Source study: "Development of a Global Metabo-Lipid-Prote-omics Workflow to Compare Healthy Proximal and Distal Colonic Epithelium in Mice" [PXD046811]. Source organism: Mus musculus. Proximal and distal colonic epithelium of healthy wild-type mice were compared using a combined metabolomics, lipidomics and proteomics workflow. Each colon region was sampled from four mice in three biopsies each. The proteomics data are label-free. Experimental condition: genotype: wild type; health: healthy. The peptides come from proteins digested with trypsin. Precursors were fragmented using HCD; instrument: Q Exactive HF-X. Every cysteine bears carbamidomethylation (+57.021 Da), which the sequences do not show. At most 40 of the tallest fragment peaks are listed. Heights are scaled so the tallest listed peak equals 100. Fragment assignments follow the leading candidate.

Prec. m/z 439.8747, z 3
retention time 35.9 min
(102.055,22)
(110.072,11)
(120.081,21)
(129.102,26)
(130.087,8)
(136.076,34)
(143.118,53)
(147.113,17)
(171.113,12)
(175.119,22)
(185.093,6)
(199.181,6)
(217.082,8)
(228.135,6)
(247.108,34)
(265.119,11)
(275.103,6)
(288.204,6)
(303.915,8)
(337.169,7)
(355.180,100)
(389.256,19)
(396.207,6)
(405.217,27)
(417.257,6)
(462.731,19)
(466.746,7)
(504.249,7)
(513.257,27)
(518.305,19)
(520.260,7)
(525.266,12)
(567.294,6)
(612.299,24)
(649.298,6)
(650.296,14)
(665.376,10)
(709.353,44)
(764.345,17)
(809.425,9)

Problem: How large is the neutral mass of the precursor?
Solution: (m/z − 1.00728) × 3 = 1316.602 Da.

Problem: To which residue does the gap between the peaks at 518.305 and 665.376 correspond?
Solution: It works out to 147.071, which fits phenylalanine (F) (residue mass 147.068).

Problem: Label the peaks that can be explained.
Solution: 147.113 y1 | 417.257 y3 | 518.305 y4 | 665.376 y5 | 809.425 y7 | 405.217 y7++ | 462.731 y8++ | 513.257 y9++ | 129.102 y1-H2O | 130.087 y1-NH3 | 504.249 y9-H2O++ | 275.103 b2-H2O | 102.055 a1 | 265.119 a2 | 120.081 F immonium | 136.076 Y immonium

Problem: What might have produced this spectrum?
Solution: EYTDGSFTNRK
Match probability: 99%

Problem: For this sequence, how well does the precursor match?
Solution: The m/z calculates to 439.8738, so the error is +2.0 ppm.

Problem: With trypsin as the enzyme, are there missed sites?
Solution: 1, C-terminal to R10.

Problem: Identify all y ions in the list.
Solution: y1, y3, y4, y5, y7, y8 and y9.